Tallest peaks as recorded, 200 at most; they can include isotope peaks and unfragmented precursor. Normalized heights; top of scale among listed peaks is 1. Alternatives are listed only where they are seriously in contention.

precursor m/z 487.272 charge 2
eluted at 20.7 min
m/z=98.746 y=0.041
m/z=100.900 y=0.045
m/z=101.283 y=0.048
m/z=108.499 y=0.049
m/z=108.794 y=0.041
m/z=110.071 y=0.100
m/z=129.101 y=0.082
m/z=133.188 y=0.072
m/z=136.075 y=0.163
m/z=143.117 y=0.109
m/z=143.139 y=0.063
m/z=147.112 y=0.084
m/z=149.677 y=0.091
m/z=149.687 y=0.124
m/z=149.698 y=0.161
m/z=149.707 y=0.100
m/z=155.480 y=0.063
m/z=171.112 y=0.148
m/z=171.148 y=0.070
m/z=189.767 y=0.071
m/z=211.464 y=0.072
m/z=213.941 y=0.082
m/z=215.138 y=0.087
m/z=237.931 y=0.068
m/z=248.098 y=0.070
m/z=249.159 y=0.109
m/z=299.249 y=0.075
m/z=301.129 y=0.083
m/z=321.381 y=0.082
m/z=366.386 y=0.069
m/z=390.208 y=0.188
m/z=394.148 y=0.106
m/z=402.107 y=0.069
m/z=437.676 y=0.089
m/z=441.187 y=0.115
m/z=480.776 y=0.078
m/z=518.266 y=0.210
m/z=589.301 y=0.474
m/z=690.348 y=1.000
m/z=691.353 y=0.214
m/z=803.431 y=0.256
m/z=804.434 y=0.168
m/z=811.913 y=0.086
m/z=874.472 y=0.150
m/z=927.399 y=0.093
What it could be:
#1 VAITAQSGAR (very high, 99%)
Elemental formula: C40H72N14O14
Theoretical neutral mass: 972.5352 Da
Explained intensity: 52%
Bonds covered: 6 of 9
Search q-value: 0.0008
Precursor neutral mass: 972.529 Da
Order taken from the database: S7-R10
Ion assignments: 143.117 a2; 171.112 b2; 215.138 int(IT); 390.208 y4; 518.266 y5; 589.301 y6; 690.348 y7; 691.353 y7 isotope; 803.431 y8; 804.434 y8 isotope; 874.472 y9

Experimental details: The peptides result from digestion with trypsin. The spectra come from Orbitrap Fusion Lumos, and fragmentation was by HCD.